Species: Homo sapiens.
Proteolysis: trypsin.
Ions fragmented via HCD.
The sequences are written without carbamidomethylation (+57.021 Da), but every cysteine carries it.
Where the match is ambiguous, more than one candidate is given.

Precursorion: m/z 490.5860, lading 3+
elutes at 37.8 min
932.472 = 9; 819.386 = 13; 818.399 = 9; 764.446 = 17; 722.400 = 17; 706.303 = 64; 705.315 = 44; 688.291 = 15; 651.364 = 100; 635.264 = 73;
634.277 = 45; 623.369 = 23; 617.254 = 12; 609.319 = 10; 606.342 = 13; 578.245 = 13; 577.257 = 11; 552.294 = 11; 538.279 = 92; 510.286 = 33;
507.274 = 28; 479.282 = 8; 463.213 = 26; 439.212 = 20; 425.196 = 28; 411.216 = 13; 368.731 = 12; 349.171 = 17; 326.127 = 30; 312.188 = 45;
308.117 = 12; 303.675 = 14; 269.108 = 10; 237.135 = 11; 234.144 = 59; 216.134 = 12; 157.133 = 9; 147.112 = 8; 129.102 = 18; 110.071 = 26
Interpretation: LGMHVIIAGN(+0.98)NDSK - 90%; else LGMHVIIAGNN(+0.98)DSK - 10%
The fragments leave the site open.
Mods: deamidation on N10
Calculated monoisotopic mass: 1468.7344 Da
Assignments for the leading candidate: 110.071 = immonium H, 129.102 = y1-H2O, 147.112 = y1, 216.134 = y2-H2O, 234.144 = y2, 237.135 = internal HV, 269.108 = internal MH, 326.127 = internal GMH, 349.171 = y3, 411.216 = a4, 425.196 = internal GMHV, 439.212 = b4, 463.213 = y4, 510.286 = a5, 538.279 = b5, 578.245 = y5, 617.254 = y6-H2O, 623.369 = a6, 635.264 = y6, 651.364 = b6, 688.291 = y7-H2O, 706.303 = y7, 764.446 = b7, 819.386 = y8, 932.472 = y9